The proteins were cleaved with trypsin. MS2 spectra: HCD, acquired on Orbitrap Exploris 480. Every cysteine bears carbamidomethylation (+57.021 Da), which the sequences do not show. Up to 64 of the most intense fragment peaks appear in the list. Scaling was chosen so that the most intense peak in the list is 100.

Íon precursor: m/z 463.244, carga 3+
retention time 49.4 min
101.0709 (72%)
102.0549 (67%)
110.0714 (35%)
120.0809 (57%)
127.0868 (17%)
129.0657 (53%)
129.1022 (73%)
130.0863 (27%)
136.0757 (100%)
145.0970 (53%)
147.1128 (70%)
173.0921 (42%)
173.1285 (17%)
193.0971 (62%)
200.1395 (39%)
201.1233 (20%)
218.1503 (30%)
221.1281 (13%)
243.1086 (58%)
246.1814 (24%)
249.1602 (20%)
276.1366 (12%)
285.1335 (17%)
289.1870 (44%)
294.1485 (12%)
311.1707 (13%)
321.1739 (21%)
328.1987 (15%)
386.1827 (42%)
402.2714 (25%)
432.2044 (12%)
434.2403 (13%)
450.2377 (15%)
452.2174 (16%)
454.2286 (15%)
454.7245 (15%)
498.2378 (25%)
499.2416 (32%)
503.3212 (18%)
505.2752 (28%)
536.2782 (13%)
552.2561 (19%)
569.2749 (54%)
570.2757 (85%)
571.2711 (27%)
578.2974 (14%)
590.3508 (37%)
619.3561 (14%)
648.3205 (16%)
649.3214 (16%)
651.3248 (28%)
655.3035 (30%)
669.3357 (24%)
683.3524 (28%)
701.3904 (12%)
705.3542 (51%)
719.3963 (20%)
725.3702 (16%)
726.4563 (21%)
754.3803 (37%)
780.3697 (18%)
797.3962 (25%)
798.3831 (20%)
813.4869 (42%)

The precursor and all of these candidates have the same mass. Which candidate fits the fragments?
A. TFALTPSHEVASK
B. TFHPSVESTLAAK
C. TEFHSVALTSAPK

B, i.e. TFHPSVESTLAAK. Totals of matched b and y ions: 1 for A, 11 for B and 1 for C.

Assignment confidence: confident
Ions assigned:
147.1128	y1
218.1503	y2
289.1870	y3
145.0970	y3^2
402.2714	y4
503.3212	y5
590.3508	y6
719.3963	y7
386.1827	b3
669.3357	b6
798.3831	b7
129.1022	y1-18
130.0863	y1-17
200.1395	y2-18
201.1233	y2-17
701.3904	y7-18
552.2561	b5-18
651.3248	b6-18
780.3697	b7-18
221.1281	a2
102.0549	Imm-E
110.0714	Imm-H
120.0809	Imm-F